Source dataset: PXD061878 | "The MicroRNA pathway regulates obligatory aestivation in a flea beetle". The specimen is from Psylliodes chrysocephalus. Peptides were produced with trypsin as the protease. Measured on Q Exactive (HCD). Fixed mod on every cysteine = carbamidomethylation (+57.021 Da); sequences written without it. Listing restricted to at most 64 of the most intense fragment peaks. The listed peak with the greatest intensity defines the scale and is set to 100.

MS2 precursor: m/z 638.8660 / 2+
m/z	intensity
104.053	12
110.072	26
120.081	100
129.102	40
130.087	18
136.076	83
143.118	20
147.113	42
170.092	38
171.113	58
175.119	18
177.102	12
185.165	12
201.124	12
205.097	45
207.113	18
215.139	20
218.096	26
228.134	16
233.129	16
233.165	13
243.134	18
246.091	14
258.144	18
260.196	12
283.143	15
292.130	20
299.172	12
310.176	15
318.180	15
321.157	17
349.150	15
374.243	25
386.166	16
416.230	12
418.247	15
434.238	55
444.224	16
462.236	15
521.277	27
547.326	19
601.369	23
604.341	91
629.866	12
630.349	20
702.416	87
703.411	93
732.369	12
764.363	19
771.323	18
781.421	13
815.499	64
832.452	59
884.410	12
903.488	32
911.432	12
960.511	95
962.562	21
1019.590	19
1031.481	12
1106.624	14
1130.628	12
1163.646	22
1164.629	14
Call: LGSGFITNINIK [0.99]
PTMs: none
Molecular formula: C58H97N15O17
Matched intensity: 40%
Backbone bonds with an ion: 10 of 11
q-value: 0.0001
Protein match: Vitellogenin domain-containing protein (PSYICH_LOCUS9674, A0A9P0D1N7)
Residues: 757-768
Fragment matches: 120.081 -> F immonium, 129.102 -> y1-H2O, 130.087 -> y1-NH3, 143.118 -> a2, 147.113 -> y1, 171.113 -> b2, 258.144 -> b3, 260.196 -> y2, 292.130 -> internal-SGF, 349.150 -> internal-GSGF, 374.243 -> y3, 444.224 -> b5-H2O, 462.236 -> b5, 601.369 -> y5, 629.866 -> p-H2O 2+, 630.349 -> p-NH3 2+, 702.416 -> y6, 815.499 -> y7, 903.488 -> b9, 962.562 -> y8, 1019.590 -> y9, 1106.624 -> y10, 1130.628 -> b11, 1163.646 -> y11
Likely co-fragmented peptide: FGLGAEVGISTAR, 2+, precursor 639.35. Ions: 175.119 -> y1, 205.097 -> b2, 318.180 -> b3, 434.238 -> y4, 604.341 -> y6, 703.411 -> y7, 832.452 -> y8, 960.511 -> y10